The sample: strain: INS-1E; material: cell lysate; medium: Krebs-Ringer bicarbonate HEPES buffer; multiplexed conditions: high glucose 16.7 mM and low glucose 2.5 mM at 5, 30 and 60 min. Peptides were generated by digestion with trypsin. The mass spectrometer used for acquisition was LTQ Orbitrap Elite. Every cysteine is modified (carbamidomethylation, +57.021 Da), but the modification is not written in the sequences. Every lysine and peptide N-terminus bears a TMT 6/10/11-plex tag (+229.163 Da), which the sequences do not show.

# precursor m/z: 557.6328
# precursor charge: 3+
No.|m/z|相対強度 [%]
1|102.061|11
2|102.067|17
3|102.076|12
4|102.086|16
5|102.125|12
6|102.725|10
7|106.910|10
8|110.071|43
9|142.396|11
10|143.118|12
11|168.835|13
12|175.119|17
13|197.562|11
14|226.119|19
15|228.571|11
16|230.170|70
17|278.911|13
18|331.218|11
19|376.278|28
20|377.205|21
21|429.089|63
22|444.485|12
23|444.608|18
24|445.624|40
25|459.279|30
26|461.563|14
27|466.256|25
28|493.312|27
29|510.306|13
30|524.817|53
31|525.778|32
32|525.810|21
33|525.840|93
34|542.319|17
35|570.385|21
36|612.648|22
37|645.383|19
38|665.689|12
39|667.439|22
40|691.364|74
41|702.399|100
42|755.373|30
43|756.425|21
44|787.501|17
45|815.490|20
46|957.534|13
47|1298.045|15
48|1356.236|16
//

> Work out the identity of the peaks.
mz,ion
175.119,y1
755.373,y6
331.218,b1
459.279,b2
645.383,b4
702.399,b5
815.490,b6
466.256,y4-CH4SO
691.364,y6-CH4SO
110.071,immonium H
230.170,cleaved tag

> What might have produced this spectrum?
TQVSGITPQHM(+15.99)AR (confidence 98%)